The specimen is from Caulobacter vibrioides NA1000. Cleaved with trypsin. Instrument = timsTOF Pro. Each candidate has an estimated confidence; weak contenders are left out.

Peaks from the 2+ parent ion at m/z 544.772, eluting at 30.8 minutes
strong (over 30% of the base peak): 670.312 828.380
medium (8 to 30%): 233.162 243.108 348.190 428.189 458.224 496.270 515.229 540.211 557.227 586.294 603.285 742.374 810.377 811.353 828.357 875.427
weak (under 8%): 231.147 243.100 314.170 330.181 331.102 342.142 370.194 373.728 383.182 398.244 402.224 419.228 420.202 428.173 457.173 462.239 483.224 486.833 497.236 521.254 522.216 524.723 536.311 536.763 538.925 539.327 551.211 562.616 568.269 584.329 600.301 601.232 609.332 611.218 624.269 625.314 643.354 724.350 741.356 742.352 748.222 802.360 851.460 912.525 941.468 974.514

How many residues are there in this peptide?
It has 10 residues.

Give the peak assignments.
233.162 → a2
243.108 → y2
314.170 → int(ALE)
330.181 → b3-H2O
348.190 → b3
419.228 → b4
428.189 → y4
462.239 → y9-H2O++
540.211 → y5-NH3
557.227 → y5
643.354 → b6-H2O
670.312 → y6
741.356 → y7
810.377 → y8-H2O
811.353 → y8-NH3
828.380 → y8
941.468 → y9

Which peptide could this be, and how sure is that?
FLSALEGQSH (99%)

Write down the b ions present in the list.
b3 and b4.

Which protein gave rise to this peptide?
Uroporphyrinogen decarboxylase (hemE, B8GW41), residues 14 to 23.

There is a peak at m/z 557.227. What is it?
Ion y5 is the peak at m/z 557.227: the last 5 residues (EGQSH), charge 1+.

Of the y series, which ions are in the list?
y2, y4, y5, y6, y7, y8 and y9.